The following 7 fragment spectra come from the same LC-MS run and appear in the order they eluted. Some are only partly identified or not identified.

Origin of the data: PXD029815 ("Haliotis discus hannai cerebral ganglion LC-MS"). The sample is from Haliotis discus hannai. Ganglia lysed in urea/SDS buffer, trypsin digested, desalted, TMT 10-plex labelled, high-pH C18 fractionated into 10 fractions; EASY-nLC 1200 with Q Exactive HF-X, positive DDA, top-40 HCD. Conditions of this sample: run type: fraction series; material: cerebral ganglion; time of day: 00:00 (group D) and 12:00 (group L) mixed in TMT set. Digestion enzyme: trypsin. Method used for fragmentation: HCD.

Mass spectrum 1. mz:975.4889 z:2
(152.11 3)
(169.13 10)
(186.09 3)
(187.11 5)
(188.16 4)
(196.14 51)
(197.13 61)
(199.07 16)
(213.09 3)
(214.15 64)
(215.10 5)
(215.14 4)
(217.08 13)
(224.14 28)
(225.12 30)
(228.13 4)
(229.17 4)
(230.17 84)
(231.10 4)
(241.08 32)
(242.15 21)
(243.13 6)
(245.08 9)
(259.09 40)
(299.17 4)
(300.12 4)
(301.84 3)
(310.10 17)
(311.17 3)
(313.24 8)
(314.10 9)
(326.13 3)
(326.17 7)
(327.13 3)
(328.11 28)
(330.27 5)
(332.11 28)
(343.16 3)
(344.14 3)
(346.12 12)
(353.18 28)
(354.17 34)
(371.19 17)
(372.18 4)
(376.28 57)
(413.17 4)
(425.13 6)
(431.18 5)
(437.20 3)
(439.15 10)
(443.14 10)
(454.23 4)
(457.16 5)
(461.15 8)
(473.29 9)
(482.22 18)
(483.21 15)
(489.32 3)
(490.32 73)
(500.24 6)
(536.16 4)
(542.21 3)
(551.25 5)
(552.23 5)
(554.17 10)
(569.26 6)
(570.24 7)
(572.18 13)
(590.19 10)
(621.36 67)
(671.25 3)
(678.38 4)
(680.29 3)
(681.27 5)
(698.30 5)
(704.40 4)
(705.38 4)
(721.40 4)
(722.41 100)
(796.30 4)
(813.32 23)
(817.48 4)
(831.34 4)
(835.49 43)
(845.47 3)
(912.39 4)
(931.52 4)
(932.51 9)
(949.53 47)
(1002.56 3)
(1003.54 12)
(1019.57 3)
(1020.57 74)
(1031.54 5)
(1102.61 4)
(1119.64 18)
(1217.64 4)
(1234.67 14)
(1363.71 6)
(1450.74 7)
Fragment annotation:
y_1 +K(+229.16)	376.28
y_2 +N	490.32
y_3 +M	621.36
y_4 +T	722.41
y_5 +L	835.49
y_6 +N	949.53
y_7 +A	1020.57
y_8 +V	1119.64
y_9 +D	1234.67
y_10 +E	1363.71
y_11 +S	1450.74
b_2 +QI	242.15
b_3 +E	371.19
b_4 +E	500.24
b_7 +SED	831.34
y_2-17	473.29
y_4-18	704.40
y_4-17	705.38
y_5-18	817.48
y_6-18	931.52
y_6-17	932.51
y_7-18	1002.56
y_7-17	1003.54
y_8-17	1102.61
y_9-17	1217.64
b_2-18	224.14
b_2-17	225.12
b_3-18	353.18
b_3-17	354.17
b_4-18	482.22
b_4-17	483.21
b_5-18	569.26
b_5-17	570.24
b_6-18	698.30
b_7-18	813.32
b_8-18	912.39
a_2	214.15
internal AN	186.09
internal DV-28	187.11
internal LT-18	197.13
internal ES-18	199.07
internal DV	215.10
internal LT	215.14
internal ES	217.08
internal NL	228.13
internal EE-28	231.10
internal EE-18	241.08
internal IE	243.13
internal ED	245.08
internal EE	259.09
internal ANL	299.17
internal SED-18	314.10
internal EDV-18	326.13
internal EES-18	328.11
internal SED	332.11
internal EDV	344.14
internal EES	346.12
internal IEE	372.18
internal SEDV	431.18
internal ESED	461.15
cleaved tag	230.17
Interpretation: QIEESEDVANLTMNK(+229.16)
Confidence: almost certain
Bonds covered: 13 of 14

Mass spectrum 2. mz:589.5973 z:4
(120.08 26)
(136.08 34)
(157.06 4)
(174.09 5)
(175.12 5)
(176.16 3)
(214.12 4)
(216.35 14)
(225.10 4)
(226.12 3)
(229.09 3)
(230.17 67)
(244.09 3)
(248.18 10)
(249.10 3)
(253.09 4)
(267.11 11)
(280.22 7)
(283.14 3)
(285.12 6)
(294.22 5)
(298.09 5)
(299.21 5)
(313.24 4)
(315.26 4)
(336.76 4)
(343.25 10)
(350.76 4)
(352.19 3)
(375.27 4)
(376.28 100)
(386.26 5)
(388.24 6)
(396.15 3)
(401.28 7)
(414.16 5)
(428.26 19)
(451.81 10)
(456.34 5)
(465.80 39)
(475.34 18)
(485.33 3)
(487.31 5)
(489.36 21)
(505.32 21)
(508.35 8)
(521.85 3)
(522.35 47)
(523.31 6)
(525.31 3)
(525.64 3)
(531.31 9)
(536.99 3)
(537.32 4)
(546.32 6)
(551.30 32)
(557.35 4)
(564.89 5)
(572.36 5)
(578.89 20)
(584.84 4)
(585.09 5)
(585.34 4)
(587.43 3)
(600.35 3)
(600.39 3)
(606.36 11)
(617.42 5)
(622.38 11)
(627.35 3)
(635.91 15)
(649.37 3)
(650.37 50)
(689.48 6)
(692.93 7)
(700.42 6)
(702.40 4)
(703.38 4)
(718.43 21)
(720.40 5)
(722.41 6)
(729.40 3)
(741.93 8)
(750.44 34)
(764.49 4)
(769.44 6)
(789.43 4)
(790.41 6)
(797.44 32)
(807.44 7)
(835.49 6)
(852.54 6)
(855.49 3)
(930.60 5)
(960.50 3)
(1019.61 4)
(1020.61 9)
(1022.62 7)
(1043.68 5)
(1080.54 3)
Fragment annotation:
y_1 +K(+229.16)	376.28
y_2 +V	475.34
y_4 +EN	718.43
y_5 +H	855.49
b_1 +(+229.16)-K(+229.16)	587.43
b_1^2+	294.22
b_2^2+ +L	350.76
b_3^2+ +T	401.28
b_4 +E	930.60
b_4^2+	465.80
b_5 +L	1043.68
b_5^2+	522.35
b_6^2+ +I	578.89
b_7^2+ +N	635.91
b_8^2+ +N	692.93
b_9^2+ +D	750.44
b_10^3+ +H	546.32
b_12^3+ +EN	627.35
y_3-17	572.36
y_4-18	700.42
b_9-17^2+	741.93
precursor-18^4+	584.84
precursor-17^4+	585.09
cleaved tag	230.17
precursor-17^4+ isotope	585.34
Interpretation: (+229.16)-K(+229.16)LTELINNDHENVK(+229.16) picked at isotope +1
Confidence: almost certain
Bonds covered: 12 of 13

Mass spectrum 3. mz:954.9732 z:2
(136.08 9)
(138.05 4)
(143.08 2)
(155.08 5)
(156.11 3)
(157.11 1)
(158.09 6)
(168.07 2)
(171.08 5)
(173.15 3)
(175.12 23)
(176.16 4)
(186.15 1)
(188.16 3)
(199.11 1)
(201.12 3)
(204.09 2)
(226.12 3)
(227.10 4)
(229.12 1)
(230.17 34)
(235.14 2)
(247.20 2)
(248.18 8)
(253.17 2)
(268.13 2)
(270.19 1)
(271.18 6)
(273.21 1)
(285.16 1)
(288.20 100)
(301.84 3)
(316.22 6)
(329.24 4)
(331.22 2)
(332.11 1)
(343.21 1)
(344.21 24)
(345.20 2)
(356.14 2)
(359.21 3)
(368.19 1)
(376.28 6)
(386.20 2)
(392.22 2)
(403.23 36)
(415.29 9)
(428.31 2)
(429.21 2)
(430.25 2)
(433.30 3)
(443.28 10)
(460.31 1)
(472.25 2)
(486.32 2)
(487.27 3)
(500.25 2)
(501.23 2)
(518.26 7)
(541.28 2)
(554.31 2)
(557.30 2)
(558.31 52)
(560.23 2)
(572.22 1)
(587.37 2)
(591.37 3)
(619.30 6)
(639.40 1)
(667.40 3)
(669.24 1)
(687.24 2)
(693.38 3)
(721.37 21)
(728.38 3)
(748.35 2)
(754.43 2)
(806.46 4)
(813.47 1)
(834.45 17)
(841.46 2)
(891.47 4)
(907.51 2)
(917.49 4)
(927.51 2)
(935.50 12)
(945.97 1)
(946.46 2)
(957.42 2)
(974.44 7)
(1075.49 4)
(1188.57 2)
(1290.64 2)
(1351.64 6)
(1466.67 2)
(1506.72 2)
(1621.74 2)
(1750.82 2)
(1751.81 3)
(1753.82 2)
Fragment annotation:
y_1 +R	175.12
y_2 +L	288.20
y_3 +D	403.23
y_4 +N(+0.98)	518.26
y_5 +T	619.30
y_6 +E	748.35
y_8 +PE	974.44
y_9 +T	1075.49
y_10 +L	1188.57
y_11 +Y	1351.64
y_12 +D	1466.67
b_1 +(+229.16)-N	344.21
b_2 +V	443.28
b_3 +D	558.31
b_4 +Y	721.37
b_5 +L	834.45
b_6 +T	935.50
b_9 +PEE	1290.64
b_11 +TN(+0.98)	1506.72
b_12 +D	1621.74
y_1-18	157.11
y_1-17	158.09
y_2-18	270.19
y_2-17	271.18
y_3-17	386.20
y_4-18	500.25
y_4-17	501.23
y_8-17	957.42
b_3-17	541.28
b_6-18	917.49
a_1	316.22
a_2	415.29
a_4	693.38
a_5	806.46
a_6	907.51
precursor-18^2+	945.97
precursor-17^2+	946.46
internal TP	199.11
internal DL-28	201.12
internal PE	227.10
internal DL	229.12
internal TN(+0.98)D	332.11
internal PEE	356.14
internal PEETN(+0.98)	572.22
internal PEETN(+0.98)D	687.24
imm. Y	136.08
cleaved tag	230.17
Interpretation: (+229.16)-NVDYLTPEETN(+0.98)DLR
Confidence: almost certain
Bonds covered: 12 of 13

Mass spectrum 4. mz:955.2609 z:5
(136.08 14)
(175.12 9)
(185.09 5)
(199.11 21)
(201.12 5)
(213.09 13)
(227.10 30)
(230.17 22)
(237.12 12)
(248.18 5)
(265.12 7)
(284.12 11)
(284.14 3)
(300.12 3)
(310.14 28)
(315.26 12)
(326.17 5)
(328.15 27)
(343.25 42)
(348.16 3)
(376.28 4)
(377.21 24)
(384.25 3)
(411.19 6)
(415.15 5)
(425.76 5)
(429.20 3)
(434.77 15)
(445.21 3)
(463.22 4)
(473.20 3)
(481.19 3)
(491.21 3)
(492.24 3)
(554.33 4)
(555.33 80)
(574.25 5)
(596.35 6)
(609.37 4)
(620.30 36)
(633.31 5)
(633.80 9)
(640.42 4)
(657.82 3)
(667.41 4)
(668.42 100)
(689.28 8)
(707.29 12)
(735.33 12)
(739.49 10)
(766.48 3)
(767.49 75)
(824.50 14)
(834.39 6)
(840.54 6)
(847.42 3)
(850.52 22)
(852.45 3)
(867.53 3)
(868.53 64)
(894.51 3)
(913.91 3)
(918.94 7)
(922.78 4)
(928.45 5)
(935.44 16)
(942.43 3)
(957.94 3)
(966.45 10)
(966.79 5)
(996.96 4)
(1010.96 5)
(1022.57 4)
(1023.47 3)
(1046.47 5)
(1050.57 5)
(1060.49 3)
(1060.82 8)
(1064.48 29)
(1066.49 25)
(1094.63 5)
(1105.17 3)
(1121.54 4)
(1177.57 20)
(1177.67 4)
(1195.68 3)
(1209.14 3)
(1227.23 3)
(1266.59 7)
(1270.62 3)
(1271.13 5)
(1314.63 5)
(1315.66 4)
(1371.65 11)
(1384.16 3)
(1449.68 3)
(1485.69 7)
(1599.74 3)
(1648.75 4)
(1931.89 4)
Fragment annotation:
y_1 +R	175.12
y_3 +TT	377.21
y_4 +D	492.24
y_5 +Q	620.30
y_6 +D	735.33
y_7 +V	834.39
y_8 +T	935.44
y_9 +E	1064.48
y_10 +I	1177.57
y_11 +H	1314.63
y_11^2+	657.82
y_12 +G	1371.65
y_13 +N	1485.69
y_14 +Y	1648.75
y_16 +PW	1931.89
y_16^2+	966.45
y_17^2+ +N	1023.47
y_19^2+ +K(+229.16)H	1270.62
y_19^3+	847.42
y_21^3+ +QD	928.45
y_22^2+ +N(+0.98)	1449.68
y_22^3+	966.79
y_25^3+ +PSD	1066.49
b_1 +(+229.16)-L	343.25
b_3 +PD	555.33
b_4 +L	668.42
b_5 +V	767.49
b_6 +T	868.53
b_8 +PE	1094.63
b_9 +T	1195.68
y_9-18	1046.47
y_16-17^2+	957.94
b_6-18	850.52
b_9-18	1177.67
a_1	315.26
a_4	640.42
a_5	739.49
a_6	840.54
internal PS	185.09
internal TP	199.11
internal VT	201.12
internal PD	213.09
internal PE	227.10
internal TY-28	237.12
internal TY	265.12
internal PW	284.14
internal DPS	300.12
internal TPE-18	310.14
internal PDL	326.17
internal TPE	328.15
internal DPSD	415.15
internal TPET	429.20
internal TYTD	481.19
internal PETY	491.21
internal K(+229.16)HN	609.37
internal PETYTD	707.29
imm. Y	136.08
cleaved tag	230.17
y_19^2+ isotope	1271.13
Interpretation: (+229.16)-LPDLVTPETYTDPSDN(+0.98)QDK(+229.16)HNPWYNGHIETVDQDTTR picked at isotope +1
Confidence: more likely than not
Alternative assignments: (+229.16)-LPDLVTPETYTDPSDNQ(+0.98)DK(+229.16)HNPWYNGHIETVDQDTTR picked at isotope +1 (less likely); (+229.16)-LPDLVTPETYTDPSDNQDK(+229.16)HN(+0.98)PWYNGHIETVDQDTTR picked at isotope +1 (less likely)

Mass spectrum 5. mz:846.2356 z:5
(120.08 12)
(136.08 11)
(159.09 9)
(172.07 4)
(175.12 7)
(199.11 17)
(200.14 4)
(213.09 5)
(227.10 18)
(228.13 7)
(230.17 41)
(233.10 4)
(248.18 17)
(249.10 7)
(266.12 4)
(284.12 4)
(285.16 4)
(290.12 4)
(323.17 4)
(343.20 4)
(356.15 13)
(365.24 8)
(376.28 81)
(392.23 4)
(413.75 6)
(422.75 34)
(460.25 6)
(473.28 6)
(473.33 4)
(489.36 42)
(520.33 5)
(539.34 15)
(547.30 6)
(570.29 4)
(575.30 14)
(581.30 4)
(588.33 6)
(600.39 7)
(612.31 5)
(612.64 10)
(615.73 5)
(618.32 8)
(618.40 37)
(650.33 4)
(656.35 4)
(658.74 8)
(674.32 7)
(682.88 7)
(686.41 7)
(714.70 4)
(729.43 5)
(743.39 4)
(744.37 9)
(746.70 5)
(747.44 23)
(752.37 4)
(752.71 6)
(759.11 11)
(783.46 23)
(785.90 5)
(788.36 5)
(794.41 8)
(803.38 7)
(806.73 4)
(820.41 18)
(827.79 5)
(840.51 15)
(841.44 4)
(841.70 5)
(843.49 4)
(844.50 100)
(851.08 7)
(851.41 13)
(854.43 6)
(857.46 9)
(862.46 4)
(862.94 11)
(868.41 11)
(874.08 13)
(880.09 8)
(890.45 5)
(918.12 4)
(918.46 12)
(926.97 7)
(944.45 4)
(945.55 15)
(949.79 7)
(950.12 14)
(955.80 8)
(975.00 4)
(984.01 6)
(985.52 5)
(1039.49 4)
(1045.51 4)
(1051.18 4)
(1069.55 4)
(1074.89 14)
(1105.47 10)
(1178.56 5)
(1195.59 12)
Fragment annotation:
y_1 +K(+229.16)	376.28
y_2 +L	489.36
y_3 +E	618.40
y_4 +E	747.44
y_5 +P	844.50
y_5^2+	422.75
y_6 +T	945.55
y_6^2+	473.28
b_11^2+	794.41
b_12^2+ +H	862.94
b_13^2+ +Q	926.97
b_13^3+	618.32
b_19^3+	851.08
b_20^3+ +S	880.09
b_22^3+ +LN	955.80
y_3-18	600.39
y_4-18	729.43
y_5-18^2+	413.75
b_11-17^2+	785.90
b_12-17^2+	854.43
b_13-17^2+	918.46
b_14-17^2+	975.00
internal NG	172.07
internal TP	199.11
internal LN-28	200.14
internal PE	227.10
internal LN	228.13
internal MT	233.10
internal HQ	266.12
internal LNG	285.16
internal GMT	290.12
internal PEE	356.15
imm. F	120.08
imm. Y	136.08
cleaved tag	230.17
b_19^3+ isotope	851.41
Interpretation: (+229.16)-QHSRPVDLFDYHQLGYSYDSLNLNGMTPEELK(+229.16) picked at isotope +2
Confidence: about even
Alternative assignments: (+229.16)-QHSRPVDLFDYHQLGYSYDSLNLN(+0.98)GMTPEELK(+229.16) picked at isotope +1 (less likely)
The 1 Da shift has two readings: isotope or deamidation.

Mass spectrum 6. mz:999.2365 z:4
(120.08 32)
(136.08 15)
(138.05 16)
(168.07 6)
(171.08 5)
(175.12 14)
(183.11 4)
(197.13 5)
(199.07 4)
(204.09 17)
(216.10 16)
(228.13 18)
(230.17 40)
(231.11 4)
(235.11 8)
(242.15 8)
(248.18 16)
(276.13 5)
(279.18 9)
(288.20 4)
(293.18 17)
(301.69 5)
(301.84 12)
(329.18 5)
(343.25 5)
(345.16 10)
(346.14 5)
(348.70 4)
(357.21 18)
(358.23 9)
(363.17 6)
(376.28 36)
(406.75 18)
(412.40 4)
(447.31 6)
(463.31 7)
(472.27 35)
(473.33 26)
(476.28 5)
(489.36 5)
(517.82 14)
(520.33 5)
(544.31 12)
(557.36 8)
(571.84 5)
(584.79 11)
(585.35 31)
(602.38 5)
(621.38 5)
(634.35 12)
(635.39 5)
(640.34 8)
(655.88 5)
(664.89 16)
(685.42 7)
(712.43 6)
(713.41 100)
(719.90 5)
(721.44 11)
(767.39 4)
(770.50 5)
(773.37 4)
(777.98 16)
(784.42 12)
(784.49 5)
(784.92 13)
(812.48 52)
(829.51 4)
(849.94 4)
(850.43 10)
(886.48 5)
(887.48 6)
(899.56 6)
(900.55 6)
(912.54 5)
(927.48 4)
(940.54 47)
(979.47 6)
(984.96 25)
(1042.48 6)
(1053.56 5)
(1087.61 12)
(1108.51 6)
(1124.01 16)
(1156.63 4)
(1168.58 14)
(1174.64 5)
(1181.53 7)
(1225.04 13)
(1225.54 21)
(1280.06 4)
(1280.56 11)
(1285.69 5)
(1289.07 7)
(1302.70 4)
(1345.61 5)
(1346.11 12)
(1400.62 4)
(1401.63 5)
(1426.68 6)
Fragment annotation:
y_1 +R	175.12
y_2 +L	288.20
y_4 +ST	476.28
y_6 +SA	634.35
y_8 +SE	850.43
y_9 +E	979.47
y_10 +E	1108.51
y_12 +YE	1400.62
y_17^2+	984.96
y_18^2+ +D	1042.48
y_19^2+ +Y	1124.01
y_20^2+ +D	1181.53
y_21^2+ +S	1225.04
y_22^2+ +Q	1289.07
y_23^2+ +L	1345.61
b_1 +(+229.16)-Q	358.23
b_2 +N	472.27
b_3 +L	585.35
b_4 +Q	713.41
b_5 +V	812.48
b_6 +Q	940.54
b_7 +F	1087.61
b_8 +S	1174.64
b_9 +Q	1302.70
y_22-18^2+	1280.06
y_22-17^2+	1280.56
b_8-18	1156.63
a_3	557.36
a_4	685.42
a_5	784.49
a_6	912.54
internal SQ	216.10
internal NL	228.13
internal FS	235.11
internal LQ	242.15
internal QF	276.13
internal SQL	329.18
internal QFS-18	345.16
internal QFS	363.17
imm. F	120.08
imm. Y	136.08
cleaved tag	230.17
y_21^2+ isotope	1225.54
y_23^2+ isotope	1346.11
y_12 isotope	1401.63
Interpretation: (+229.16)-QNLQVQFSQLQSDYDNLNARYEEESESASTLR picked at isotope +2
Confidence: almost certain
Bonds covered: 23 of 31

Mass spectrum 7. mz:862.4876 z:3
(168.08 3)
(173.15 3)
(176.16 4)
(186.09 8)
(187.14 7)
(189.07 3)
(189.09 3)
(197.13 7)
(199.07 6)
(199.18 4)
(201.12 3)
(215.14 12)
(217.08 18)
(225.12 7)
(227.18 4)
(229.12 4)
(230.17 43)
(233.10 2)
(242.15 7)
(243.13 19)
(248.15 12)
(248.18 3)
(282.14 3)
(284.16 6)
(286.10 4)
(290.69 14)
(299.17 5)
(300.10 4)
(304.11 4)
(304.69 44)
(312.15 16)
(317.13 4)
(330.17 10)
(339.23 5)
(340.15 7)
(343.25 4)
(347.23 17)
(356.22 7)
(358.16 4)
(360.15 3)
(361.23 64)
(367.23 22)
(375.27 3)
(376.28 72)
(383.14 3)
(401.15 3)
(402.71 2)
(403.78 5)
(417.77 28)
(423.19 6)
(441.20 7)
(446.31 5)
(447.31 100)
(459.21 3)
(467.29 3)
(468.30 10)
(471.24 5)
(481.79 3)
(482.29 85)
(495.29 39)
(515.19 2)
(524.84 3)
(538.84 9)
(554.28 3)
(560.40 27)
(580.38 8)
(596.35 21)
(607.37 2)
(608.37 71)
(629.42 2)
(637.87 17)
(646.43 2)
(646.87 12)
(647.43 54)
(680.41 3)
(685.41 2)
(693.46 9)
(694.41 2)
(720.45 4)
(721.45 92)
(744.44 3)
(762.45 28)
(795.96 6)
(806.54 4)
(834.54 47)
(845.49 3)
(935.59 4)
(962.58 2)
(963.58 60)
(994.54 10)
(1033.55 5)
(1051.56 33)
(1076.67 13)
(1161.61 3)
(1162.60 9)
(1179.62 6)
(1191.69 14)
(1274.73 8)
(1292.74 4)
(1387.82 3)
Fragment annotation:
y_1 +K(+229.16)	376.28
y_2 +A	447.31
y_3 +L	560.40
y_4 +S	647.43
y_5 +D	762.45
y_7 +MT	994.54
y_8 +G	1051.56
y_9 +Q	1179.62
b_1 +(+229.16)-H	367.23
b_2 +Q	495.29
b_2^2+	248.15
b_3 +L	608.37
b_3^2+	304.69
b_4 +I	721.45
b_4^2+	361.23
b_5 +I	834.54
b_5^2+	417.77
b_6 +E	963.58
b_6^2+	482.29
b_7 +I	1076.67
b_7^2+	538.84
b_8 +D	1191.69
b_8^2+	596.35
b_9 +T	1292.74
b_9^2+	646.87
b_12^2+ +LQG	795.96
y_4-18	629.42
y_5-18	744.44
y_6-18	845.49
y_8-18	1033.55
y_9-18	1161.61
y_9-17	1162.60
b_9-18	1274.73
b_9-18^2+	637.87
b_10-18	1387.82
b_10-18^2+	694.41
a_1	339.23
a_2	467.29
a_3	580.38
a_4	693.46
a_5	806.54
a_6	935.59
internal QG	186.09
internal TL-28	187.14
internal GM	189.07
internal DT-28	189.09
internal TL-18	197.13
internal DT-18	199.07
internal LI-28	199.18
internal SL	201.12
internal TL	215.14
internal DT	217.08
internal IE-18	225.12
internal LI	227.18
internal ID	229.12
internal MT	233.10
internal QL	242.15
internal IE	243.13
internal TDS-18	286.10
internal LQG	299.17
internal TDS	304.11
internal IDT-18	312.15
internal QGM	317.13
internal IDT	330.17
internal EID-18	340.15
internal IIE	356.22
internal EID	358.16
internal EIDT	459.21
internal IEID	471.24
cleaved tag	230.17
Interpretation: (+229.16)-HQLIIEIDTLQGMTDSLAK(+229.16) picked at isotope +1
Confidence: almost certain
Bonds covered: 17 of 18